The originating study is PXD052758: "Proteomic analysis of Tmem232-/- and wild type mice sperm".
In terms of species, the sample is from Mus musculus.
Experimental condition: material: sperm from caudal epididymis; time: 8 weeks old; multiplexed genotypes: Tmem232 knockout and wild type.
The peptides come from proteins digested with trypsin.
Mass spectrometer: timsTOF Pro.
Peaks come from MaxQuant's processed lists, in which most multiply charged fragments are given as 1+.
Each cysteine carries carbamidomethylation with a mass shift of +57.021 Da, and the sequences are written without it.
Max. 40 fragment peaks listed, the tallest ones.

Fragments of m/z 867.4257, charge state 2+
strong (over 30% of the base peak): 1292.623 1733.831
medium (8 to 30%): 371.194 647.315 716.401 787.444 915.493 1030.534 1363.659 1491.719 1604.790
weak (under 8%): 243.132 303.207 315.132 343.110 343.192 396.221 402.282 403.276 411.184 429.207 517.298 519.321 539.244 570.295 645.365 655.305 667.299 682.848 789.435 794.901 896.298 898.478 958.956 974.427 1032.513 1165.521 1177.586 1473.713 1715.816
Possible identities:
1. [+42.0106]-SLQADFDQAAQDVRK	0.99
Modified residues: acetylation on the N-terminus
Chemical formula: C73H116N22O27
Monoisotopic mass: 1732.8380 Da
Intensity explained: 48%
Bonds covered: 11 of 14
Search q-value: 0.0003
Source protein: Acyl-CoA-binding domain-containing protein 7 (Acbd7, Q9D258)
Residues: 2-16
Taxon: Mus musculus
Precursor neutral mass: 1732.837 Da
Residues the ladder does not order: Q11-D12, V13-K15
Interpreted peaks: 1292.623 -> y11, 1030.534 -> y9, 371.194 -> b3, 1363.659 -> y12, 787.444 -> y7, 716.401 -> y6, 915.493 -> y8, 1604.790 -> y14, 1491.719 -> y13, 1473.713 -> y13-H2O, 1177.586 -> y10, 315.132 -> int(QAD), 343.192 -> a3, 402.282 -> y3, 898.478 -> y8-NH3, 539.244 -> b5-H2O, 243.132 -> b2, 645.365 -> y5